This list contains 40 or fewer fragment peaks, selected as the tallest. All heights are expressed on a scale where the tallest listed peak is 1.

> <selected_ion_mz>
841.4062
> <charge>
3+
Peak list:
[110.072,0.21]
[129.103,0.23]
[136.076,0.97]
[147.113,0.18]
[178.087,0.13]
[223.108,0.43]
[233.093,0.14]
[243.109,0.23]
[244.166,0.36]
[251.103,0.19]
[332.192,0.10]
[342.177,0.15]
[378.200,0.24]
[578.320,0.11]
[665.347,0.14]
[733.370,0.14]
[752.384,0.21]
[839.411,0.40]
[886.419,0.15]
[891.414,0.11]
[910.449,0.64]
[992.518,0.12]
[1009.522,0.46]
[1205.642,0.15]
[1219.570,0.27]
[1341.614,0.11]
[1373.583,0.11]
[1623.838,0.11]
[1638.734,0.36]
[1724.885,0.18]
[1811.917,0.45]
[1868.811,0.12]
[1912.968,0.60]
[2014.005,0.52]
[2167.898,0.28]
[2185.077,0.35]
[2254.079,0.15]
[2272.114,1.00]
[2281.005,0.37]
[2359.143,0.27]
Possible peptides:
* YSSGNTTSTFRDPVVASSSSIGSSK [near certain]
Elemental formula: C105H168N30O42
Explained intensity: 70%
Backbone bonds with an ion: 17 of 24
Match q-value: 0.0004
Source protein: Uncharacterized protein (Tb07.27M11.720, Q57WQ8)
Position in protein: 1178-1202
Organism: Trypanosoma brucei
Annotated peaks:
2272.114: y23
136.076: imm Y
910.449: y10
1912.968: y19
2014.005: y20
1009.522: y11
1811.917: y18
223.108: a2
839.411: y9
2185.077: y22
2359.143: y24
378.200: y4
129.103: y1-H2O
752.384: y8
251.103: b2
147.113: y1
1724.885: y17
1205.642: y13
233.093: b2-H2O
665.347: y7
1623.838: y16
578.320: y6

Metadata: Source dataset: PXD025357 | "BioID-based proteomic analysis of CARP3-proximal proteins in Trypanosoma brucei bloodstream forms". Species: Trypanosoma brucei. Sample details: material: cells; time: bloodstream form. Cleaved with trypsin. Spectra from Q Exactive. The peak lists were processed by MaxQuant, which moves fragments of known charge to their 1+ m/z.